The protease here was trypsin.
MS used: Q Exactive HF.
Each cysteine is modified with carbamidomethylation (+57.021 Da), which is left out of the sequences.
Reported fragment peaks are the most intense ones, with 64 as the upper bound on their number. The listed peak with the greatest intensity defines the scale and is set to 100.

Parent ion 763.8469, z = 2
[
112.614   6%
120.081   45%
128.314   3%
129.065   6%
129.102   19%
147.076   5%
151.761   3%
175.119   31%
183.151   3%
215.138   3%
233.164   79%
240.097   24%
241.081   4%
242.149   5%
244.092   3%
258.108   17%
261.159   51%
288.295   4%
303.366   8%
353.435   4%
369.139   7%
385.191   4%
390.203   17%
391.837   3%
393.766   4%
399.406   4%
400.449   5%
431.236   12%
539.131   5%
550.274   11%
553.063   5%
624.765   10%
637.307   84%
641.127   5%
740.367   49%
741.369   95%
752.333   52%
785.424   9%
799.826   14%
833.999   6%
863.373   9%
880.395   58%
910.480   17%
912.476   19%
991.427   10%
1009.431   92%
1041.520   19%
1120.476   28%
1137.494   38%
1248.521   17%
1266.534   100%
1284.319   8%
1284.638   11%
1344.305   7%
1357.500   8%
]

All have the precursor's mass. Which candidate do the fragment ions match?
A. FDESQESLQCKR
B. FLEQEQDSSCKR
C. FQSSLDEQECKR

Answer: B
b and y ions matched: 1 for A, 10 for B and 1 for C.

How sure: confident
Fragment assignments: 120.081 is F immonium | 175.119 is y(1) | 233.164 is a(2) | 240.097 is int(EQ-H2O) | 244.092 is int(QD) | 258.108 is int(EQ) | 261.159 is b(2) | 390.203 is b(3) | 550.274 is y(4) | 624.765 is y(10)-H2O++ | 637.307 is y(5) | 752.333 is y(6) | 863.373 is y(7)-NH3 | 880.395 is y(7) | 991.427 is y(8)-H2O | 1009.431 is y(8) | 1120.476 is y(9)-NH3 | 1137.494 is y(9) | 1248.521 is y(10)-H2O | 1266.534 is y(10)